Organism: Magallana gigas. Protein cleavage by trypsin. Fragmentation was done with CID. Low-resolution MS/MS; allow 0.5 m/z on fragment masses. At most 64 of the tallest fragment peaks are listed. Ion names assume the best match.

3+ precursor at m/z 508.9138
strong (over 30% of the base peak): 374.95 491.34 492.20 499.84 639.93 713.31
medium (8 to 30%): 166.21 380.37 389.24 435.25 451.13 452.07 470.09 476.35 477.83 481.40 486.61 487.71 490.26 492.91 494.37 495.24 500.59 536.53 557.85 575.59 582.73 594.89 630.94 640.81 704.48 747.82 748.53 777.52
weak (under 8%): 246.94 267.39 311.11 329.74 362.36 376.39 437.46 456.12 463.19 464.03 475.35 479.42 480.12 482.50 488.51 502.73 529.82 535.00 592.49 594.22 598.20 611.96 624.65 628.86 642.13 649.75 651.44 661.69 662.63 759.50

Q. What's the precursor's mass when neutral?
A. 1523.720 Da, i.e. (m/z − 1.00728) × 3.

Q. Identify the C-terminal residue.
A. Lysine, written K.

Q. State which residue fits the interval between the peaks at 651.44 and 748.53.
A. Gap: 97.09 | Match: proline (P) | Residue mass: 97.05

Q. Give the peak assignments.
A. 374.95 is y6++; 380.37 is b7-H2O++; 389.24 is b7++ or y3-H2O+; 536.53 is y4+; 582.73 is y10++; 639.93 is y11++; 651.44 is y5+; 704.48 is y12-H2O++; 713.31 is y12++; 748.53 is y6+; 777.52 is b7+

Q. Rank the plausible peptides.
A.
1) VM(ox)DAKDTPDELFK (prob. 0.95)

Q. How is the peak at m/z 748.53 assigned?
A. The peak at m/z 748.53 is y6+: the last 6 residues (PDELFK), charge 1+.

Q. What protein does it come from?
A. Aspartyl/asparaginy/proline hydroxylase domain-containing protein (A0A8W8NGA4), residues 236 to 248 (other genes whose proteins hold it: 1).

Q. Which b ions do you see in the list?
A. b7.

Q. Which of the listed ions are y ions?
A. y4, y5, y6, y10, y11 and y12.